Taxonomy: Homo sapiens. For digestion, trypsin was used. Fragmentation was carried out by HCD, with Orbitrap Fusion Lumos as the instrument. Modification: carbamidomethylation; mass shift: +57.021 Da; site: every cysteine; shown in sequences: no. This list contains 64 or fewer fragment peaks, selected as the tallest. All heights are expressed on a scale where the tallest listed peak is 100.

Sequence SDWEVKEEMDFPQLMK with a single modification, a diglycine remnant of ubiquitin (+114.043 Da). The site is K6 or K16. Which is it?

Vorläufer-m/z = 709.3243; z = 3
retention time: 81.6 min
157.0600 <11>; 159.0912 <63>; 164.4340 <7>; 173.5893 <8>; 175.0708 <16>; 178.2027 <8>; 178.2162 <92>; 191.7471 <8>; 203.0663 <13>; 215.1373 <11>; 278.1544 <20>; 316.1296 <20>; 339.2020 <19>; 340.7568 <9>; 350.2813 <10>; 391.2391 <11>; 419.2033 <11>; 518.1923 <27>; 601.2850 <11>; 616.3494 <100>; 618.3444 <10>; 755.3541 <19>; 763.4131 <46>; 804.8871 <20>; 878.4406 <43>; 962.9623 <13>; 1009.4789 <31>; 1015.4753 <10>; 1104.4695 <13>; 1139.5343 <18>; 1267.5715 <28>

site: K6 | peptide: SDWEVK[GG]EEMDFPQLMK. Putting the modification on K6 matches y5 at 616.3494, y6 at 763.4131 and y7 at 878.4406; putting it on K16 does not.

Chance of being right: 99%
Peak labels: {"imm W": 159.0912, "a2": 175.0708, "b2": 203.0663, "y2": 278.1544, "internal-WE": 316.1296, "internal-PQL": 339.2020, "y3": 391.2391, "b4": 518.1923, "y5": 616.3494, "y11 2+": 755.3541, "y6": 763.4131, "y12 2+": 804.8871, "y7": 878.4406, "y8": 1009.4789, "y10": 1267.5715}